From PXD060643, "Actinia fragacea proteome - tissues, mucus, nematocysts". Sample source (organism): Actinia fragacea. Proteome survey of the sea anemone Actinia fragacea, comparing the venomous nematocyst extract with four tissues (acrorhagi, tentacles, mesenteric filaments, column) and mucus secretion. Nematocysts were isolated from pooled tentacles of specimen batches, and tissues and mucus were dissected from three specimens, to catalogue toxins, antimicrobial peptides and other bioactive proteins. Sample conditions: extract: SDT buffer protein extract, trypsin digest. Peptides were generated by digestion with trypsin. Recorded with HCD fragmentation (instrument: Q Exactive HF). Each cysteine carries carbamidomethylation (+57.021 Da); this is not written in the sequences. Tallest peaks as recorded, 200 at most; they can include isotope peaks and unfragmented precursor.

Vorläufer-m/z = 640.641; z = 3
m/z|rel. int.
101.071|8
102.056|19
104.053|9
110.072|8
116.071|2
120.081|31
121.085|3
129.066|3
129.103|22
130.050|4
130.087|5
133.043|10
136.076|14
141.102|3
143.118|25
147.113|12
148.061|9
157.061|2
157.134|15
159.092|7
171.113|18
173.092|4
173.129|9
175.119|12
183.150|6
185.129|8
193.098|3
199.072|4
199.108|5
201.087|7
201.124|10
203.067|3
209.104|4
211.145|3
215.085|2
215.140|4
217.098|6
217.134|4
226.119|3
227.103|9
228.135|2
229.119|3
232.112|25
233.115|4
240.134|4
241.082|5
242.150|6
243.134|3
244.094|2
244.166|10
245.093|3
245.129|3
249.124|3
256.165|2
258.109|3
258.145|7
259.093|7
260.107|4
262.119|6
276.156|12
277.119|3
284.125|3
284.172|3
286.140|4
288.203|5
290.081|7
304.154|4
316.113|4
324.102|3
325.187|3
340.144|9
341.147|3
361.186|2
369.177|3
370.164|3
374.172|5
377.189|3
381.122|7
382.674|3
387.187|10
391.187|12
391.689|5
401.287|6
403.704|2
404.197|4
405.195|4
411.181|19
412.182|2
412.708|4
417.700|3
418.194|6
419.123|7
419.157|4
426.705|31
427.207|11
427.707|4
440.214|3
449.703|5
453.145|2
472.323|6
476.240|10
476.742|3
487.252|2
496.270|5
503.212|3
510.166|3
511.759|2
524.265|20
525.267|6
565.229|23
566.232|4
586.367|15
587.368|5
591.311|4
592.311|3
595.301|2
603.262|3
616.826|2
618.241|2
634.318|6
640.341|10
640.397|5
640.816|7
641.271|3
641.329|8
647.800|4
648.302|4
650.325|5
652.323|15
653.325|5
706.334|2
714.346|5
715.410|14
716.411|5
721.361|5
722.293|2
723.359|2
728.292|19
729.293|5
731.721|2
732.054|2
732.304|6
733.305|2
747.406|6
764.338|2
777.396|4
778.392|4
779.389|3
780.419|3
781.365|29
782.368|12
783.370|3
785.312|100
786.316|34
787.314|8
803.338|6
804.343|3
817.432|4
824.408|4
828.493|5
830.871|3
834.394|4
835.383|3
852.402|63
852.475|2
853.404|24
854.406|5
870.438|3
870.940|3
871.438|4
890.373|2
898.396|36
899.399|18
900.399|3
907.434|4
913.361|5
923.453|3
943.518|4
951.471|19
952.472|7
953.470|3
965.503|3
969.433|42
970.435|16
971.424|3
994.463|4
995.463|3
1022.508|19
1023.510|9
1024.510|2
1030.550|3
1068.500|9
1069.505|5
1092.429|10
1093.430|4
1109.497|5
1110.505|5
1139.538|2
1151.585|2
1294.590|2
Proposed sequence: KESEEEASSDLENALIR
Assignment confidence: highly likely
Theoretical neutral mass: 1918.9120 Da; Explained intensity: 10%; Backbone bonds with an ion: 14 of 16; Precursor neutral mass: 1918.901 Da; Cleavage: one end was not made by the enzyme
Annotation: {"102.056": "E immonium", "173.092": "b3^2", "175.119": "y1", "240.134": "b2-H2O", "258.145": "b2", "288.203": "y2", "401.287": "y3", "472.323": "y4", "586.367": "y5", "587.368": "y5 M+1", "603.262": "b5", "650.325": "y12-H2O^2", "715.410": "y6", "716.411": "y6 M+1", "732.304": "b6", "733.305": "b6 M+1", "803.338": "b7", "804.343": "b7 M+1", "828.493": "y7", "890.373": "b8", "943.518": "y8", "1030.550": "y9", "1092.429": "b10", "1093.430": "b10 M+1"}